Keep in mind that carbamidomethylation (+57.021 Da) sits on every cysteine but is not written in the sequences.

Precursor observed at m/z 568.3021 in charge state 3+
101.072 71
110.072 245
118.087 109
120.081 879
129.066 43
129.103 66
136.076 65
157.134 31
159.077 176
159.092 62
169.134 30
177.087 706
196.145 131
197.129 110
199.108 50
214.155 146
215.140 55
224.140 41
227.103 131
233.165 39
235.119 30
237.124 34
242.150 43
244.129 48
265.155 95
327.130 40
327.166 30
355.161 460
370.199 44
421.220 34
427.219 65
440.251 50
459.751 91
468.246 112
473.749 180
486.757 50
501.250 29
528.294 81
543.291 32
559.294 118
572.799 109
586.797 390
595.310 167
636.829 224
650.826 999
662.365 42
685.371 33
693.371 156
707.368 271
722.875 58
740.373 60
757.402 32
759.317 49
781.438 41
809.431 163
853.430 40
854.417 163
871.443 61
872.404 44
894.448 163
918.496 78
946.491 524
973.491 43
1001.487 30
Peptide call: TYRQLFHPEQLITG
ID confidence: firm
PTMs: none
Theoretical neutral mass: 1701.8839 Da
Precursor error: +0.4 ppm
Cleavages seen: 8 of 13
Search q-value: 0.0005
Measured neutral mass: 1701.884 Da
Termini: one end was not made by the enzyme
Labelled peaks:
101.072  imm Q
110.072  imm H
120.081  imm F
136.076  imm Y
159.077  y2-H2O
177.087  y2
197.129  IT-H2O internal
199.108  PE-CO internal
214.155  QL-CO internal
215.140  IT internal
227.103  PE internal
235.119  HP internal
237.124  a2
242.150  QL internal
355.161  PEQ internal
421.220  b3
468.246  PEQL internal
473.749  b7++
586.797  b9++
650.826  b10++
662.365  b5
707.368  b11++
781.438  a6
809.431  b6
918.496  a7
946.491  b7

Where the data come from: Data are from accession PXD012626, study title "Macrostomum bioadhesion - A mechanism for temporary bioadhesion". Origin (species): Macrostomum lignano. Sample details: strain: DV1; material: tail tissue; extract: deglycosylated. Proteins were proteolysed with Lys-N. Tandem mass spectra were obtained on Q Exactive by means of HCD fragmentation.